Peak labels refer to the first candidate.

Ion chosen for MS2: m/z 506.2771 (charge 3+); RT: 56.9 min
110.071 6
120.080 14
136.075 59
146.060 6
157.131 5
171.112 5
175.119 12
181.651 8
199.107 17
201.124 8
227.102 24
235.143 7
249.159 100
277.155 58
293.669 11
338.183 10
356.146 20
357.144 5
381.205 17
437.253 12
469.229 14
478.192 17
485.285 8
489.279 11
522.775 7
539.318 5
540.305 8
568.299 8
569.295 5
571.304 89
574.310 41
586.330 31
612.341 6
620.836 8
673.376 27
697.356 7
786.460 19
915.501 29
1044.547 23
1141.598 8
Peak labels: 110.071 is imm H; 136.075 is imm Y; 175.119 is y1; 199.107 is internal-PE-CO; 227.102 is internal-PE; 249.159 is a2; 277.155 is b2; 338.183 is y2; 356.146 is internal-PEE; 381.205 is y9^3; 437.253 is y3; 469.229 is internal-PEEL; 522.775 is y8^2; 568.299 is internal-PEELV; 571.304 is y9^2; 574.310 is y4; 620.836 is y10^2; 673.376 is y5; 786.460 is y6; 915.501 is y7; 1044.547 is y8; 1141.598 is y9
First choice: LYVPEELVHVYR
Confidence: 0.99
Close rivals: none
Elemental formula: C72H109N17O19 | Calculated mass: 1515.8086 Da | Matched intensity: 78% | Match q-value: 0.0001 | Residues the ladder does not order: L1-Y2

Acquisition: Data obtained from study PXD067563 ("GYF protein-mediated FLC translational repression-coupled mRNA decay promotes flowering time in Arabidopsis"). Species of origin: Arabidopsis thaliana. Conditions of this sample: material: seedlings; time: 1 week old; genotype: wild type; treatment: GFP-Trap pull-down; extract: GFP-Trap immunoprecipitate, on-bead digest. For digestion, trypsin was used. Setup: Orbitrap Eclipse, HCD.